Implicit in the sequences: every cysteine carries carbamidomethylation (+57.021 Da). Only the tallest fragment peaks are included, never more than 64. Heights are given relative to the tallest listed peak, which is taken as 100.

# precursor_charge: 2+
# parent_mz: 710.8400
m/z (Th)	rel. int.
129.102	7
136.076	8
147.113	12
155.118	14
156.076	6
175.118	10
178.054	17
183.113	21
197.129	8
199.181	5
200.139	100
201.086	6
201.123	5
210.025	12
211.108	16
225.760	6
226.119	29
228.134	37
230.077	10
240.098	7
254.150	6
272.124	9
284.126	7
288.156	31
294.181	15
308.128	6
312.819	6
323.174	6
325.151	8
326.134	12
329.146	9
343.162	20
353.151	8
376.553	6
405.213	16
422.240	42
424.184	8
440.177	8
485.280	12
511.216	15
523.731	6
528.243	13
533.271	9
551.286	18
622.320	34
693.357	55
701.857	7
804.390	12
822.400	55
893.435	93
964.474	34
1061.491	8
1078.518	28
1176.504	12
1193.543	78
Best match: NLDNAAEAAEQFK, probability 99%
Molecular formula: C60H93N17O23; Calculated mass: 1419.6630 Da; Intensity explained: 74%; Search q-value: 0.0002
Annotation:
200.139,a2
893.435,y8
1193.543,y11
693.357,y6
822.400,y7
422.240,y3
228.134,b2
964.474,y9
622.320,y5
1078.518,y10
343.162,b3
551.286,y4
405.213,y3-NH3
211.108,b2-NH3
294.181,y2
511.216,b5-NH3
528.243,b5
804.390,y7-H2O
147.113,y1
326.134,b3-NH3
230.077,internal-DN
329.146,internal-AEQ
272.124,internal-AAE
533.271,y4-H2O
1061.491,y10-NH3
325.151,b3-H2O
440.177,b4-NH3
129.102,y1-H2O
201.086,internal-AE

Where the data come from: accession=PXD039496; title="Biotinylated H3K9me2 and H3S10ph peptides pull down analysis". The sample originates from Mus musculus. Mouse spermatogonial stem cells were differentiated in vitro for 48 h by co-culture with testicular somatic cells, and lysates were used for pull-down with biotinylated histone H3 peptides. Unmodified H3, H3K9me2 and H3S10ph peptide baits (three replicates each) were compared to identify modification-specific binding proteins. Experimental condition: strain: EGFP-SSC cell line; material: spermatogonial stem cell lysate; time: 48 h differentiation co-culture; extract: biotin-streptavidin peptide pull-down, on-bead digest. The enzyme used for digestion was trypsin. Data were collected on Orbitrap Fusion Lumos. The peak lists were processed by MaxQuant, which moves fragments of known charge to their 1+ m/z.